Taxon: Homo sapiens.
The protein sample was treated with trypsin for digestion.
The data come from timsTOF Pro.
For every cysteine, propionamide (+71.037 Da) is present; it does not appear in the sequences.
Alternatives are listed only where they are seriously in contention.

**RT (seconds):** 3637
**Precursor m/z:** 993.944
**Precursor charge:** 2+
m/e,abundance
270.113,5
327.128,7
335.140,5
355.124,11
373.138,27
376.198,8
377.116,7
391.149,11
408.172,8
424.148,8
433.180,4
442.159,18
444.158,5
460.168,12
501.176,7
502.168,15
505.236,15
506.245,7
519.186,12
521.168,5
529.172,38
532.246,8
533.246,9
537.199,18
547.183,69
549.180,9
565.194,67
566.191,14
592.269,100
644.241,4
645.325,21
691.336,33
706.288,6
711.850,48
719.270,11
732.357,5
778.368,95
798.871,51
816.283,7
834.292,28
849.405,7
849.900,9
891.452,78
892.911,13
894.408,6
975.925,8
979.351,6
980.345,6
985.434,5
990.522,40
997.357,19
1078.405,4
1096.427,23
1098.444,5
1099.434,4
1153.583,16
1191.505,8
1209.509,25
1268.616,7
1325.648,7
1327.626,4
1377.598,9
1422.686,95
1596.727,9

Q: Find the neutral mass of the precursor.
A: In daltons, 1985.873, from (m/z − 1.00728) × 2.

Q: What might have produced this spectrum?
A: DSSTCPGDYVLSVSENSR (prob. 99%)

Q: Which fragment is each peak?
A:
* 373.138 = b4-H2O
* 376.198 = y3
* 391.149 = b4
* 444.158 = internal CPGD
* 505.236 = y4
* 537.199 = a5
* 547.183 = b5-H2O
* 565.194 = b5
* 592.269 = y5
* 644.241 = b6-H2O
* 645.325 = internal PGDYVL
* 691.336 = y6
* 711.850 = y13^2+
* 719.270 = b7
* 778.368 = y7
* 798.871 = y14^2+
* 816.283 = b8-H2O
* 834.292 = b8
* 849.405 = y15^2+
* 849.900 = y15^2+ iso1
* 891.452 = y8
* 892.911 = y16^2+
* 979.351 = b9-H2O
* 985.434 = prec-NH3^2+
* 990.522 = y9
* 997.357 = b9
* 1078.405 = b10-H2O
* 1096.427 = b10
* 1153.583 = y10
* 1191.505 = b11-H2O
* 1209.509 = b11
* 1268.616 = y11
* 1325.648 = y12
* 1377.598 = b13-H2O
* 1422.686 = y13
* 1596.727 = y14

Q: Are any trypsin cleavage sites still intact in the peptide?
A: None present.